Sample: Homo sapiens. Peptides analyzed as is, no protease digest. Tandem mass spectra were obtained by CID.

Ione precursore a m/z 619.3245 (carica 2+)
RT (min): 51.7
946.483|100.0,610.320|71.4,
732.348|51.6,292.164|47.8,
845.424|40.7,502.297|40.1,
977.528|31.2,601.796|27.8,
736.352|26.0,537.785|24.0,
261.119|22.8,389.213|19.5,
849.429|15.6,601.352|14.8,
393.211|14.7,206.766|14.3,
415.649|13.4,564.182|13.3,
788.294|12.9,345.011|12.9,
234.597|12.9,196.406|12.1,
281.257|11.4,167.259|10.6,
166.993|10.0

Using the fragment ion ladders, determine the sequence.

The precursor, m/z 619.3245 with charge state 2+, has neutral mass 1236.634 Da.

y ions in order from the C-terminus, measured from water plus a proton (19.018):
y2 261.119: +242.101 = maybe N + Q; order not shown
y3 389.213: +128.094 = K
y4 502.297: +113.084 = L/I
y6 732.348: +230.051 = possibly D + D
y7 845.424: +113.076 = L/I
y8 946.483: +101.059 = T
Gap from the last y ion to MH+: 291.16 = maybe K + Y; order not shown

Reading the b ions from the N-terminus, with a proton (1.007) as the start:
b2 292.164: +291.157 = maybe K + Y; order not shown
b3 393.211: +101.047 = T
b(n) 736.352: +343.141 = a gap, left open
b(n) 849.429: +113.077 = L/I
b(n) 977.528: +128.099 = K
Final b -> MH+ less water: 242.10 = maybe N + Q; order not shown

Putting the steps together: (291.157 Da)TL(230.051 Da)LK(242.101 Da). This is not a full sequence. Each L may be isoleucine.

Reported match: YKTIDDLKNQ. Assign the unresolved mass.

YK weighs 291.158, for the gap of 291.157.
DD weighs 230.054, for the gap of 230.051.
NQ weighs 242.102, for the gap of 242.101.
Whole peptide: calculated 1236.635 Da, measured 1236.634.

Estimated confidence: 99%
What each peak is: 261.119 y2; 292.164 b2; 389.213 y3; 393.211 b3; 502.297 y4; 537.785 y9^2; 610.320 parent-18^2; 732.348 y6; 736.352 b6; 845.424 y7; 849.429 b7; 946.483 y8; 977.528 b8